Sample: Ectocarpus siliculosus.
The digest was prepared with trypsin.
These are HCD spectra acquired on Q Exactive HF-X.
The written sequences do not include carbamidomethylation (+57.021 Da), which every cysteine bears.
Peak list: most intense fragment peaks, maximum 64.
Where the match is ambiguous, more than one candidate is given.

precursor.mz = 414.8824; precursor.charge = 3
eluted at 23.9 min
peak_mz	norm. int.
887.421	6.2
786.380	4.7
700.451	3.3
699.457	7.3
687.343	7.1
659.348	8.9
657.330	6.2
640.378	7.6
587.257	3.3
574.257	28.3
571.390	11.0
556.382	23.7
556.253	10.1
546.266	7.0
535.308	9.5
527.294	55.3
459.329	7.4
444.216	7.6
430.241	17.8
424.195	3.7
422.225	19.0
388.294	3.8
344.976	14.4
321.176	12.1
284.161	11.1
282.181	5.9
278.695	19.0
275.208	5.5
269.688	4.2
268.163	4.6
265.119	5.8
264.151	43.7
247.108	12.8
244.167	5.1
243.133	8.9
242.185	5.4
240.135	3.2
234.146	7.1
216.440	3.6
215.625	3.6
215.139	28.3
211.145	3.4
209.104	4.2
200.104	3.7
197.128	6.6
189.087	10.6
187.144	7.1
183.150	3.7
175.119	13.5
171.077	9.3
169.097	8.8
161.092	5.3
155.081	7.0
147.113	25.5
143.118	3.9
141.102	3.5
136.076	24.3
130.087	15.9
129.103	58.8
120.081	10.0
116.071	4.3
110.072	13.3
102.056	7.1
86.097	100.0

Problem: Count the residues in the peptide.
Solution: It has 11 residues.

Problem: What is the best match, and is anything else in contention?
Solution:
* LEITESHQSAK, 99%

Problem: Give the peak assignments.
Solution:
86.097  imm(L/I)
102.056  imm(E)
110.072  imm(H)
129.103  y1-18
130.087  y1-17
147.113  y1
215.139  a2
243.133  b2
424.195  HQSA internal
444.216  y8(2+)
657.330  y6
786.380  y7
887.421  y8

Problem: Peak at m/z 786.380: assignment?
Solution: mz=786.380; ion=y7; description=the last 7 residues (ESHQSAK), charge 1+